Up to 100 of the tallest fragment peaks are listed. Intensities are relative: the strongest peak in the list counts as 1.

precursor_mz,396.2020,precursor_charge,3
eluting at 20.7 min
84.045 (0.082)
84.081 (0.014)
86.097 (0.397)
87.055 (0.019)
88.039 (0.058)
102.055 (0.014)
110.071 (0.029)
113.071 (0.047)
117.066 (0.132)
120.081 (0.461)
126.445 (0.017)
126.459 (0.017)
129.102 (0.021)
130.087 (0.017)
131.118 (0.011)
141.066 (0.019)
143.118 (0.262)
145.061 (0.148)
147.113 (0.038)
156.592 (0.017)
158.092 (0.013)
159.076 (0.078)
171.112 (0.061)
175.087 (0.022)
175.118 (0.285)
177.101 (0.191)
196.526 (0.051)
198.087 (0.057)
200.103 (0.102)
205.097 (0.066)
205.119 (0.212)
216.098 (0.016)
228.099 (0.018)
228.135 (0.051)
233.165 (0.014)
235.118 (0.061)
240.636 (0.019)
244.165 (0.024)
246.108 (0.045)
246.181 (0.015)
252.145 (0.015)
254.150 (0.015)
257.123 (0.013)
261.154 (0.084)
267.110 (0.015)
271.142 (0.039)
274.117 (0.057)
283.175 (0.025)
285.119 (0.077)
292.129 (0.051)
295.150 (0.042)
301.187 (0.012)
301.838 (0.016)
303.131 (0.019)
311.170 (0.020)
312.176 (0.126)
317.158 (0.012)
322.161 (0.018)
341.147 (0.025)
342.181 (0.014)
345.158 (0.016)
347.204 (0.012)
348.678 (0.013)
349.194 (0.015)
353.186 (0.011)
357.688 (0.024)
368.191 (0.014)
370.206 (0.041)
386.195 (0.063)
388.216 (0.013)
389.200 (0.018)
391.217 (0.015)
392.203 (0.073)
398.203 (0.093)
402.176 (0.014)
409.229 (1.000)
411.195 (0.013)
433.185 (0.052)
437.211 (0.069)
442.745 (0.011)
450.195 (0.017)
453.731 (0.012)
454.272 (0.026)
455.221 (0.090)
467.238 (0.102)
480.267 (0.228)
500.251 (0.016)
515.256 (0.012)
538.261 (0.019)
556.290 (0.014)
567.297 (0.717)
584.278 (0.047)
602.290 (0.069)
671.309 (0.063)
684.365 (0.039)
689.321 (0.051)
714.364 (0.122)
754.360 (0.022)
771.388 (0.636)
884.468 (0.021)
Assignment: SGTGIGFSAPHR [very high, 99%]
Modified residues: none
Calculated mass: 1185.5891 Da
Protein: Sodium/hydrogen exchanger (SMACR_01888, A0A8S8ZZM9)
Precursor neutral mass: 1185.584 Da
Matched peaks: y3+ at 409.229; y5+ at 567.297; y7+ at 771.388; imm(F) at 120.081; imm(L/I) at 86.097; y1+ at 175.118; internal-GI-CO at 143.118; y4+ at 480.267; y3++ at 205.119; internal-GF-CO at 177.101; b2+ at 145.061; a2+ at 117.066; y2+ at 312.176; y6+ at 714.364; b5-H2O+ at 398.203; b6-H2O+ at 455.221; internal-GT at 159.076; b4-H2O+ at 285.119; y3-NH3+ at 392.203; b7-H2O+ at 602.290; internal-GF at 205.097; y7++ at 386.195; internal-PH at 235.118; internal-GI at 171.112; internal-GTG-H2O at 198.087; internal-GFS-H2O at 274.117; b8-H2O+ at 689.321; internal-GFS at 292.129; internal-GIG at 228.135; b3+ at 246.108; y2-NH3+ at 295.150; imm(H) at 110.071; y6++ at 357.688; y7-NH3+ at 754.360; y8+ at 884.468; b4+ at 303.131; internal-GT-H2O at 141.066; y4++ at 240.636; b3-H2O+ at 228.099; y2++ at 156.592; internal-GTG at 216.098; y3-H2O+ at 391.217; y6-H2O++ at 348.678; y1-NH3+ at 158.092

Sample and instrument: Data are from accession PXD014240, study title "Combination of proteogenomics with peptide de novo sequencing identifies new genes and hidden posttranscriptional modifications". Source species: Sordaria macrospora. Sample details: strain: R19027 (wild type); genotype: wild type; genome: PRJNA391581; material: mycelium; time: 7 days; medium: BMM liquid medium; method: trypsin digestion, pH 8. The proteins had been digested by trypsin.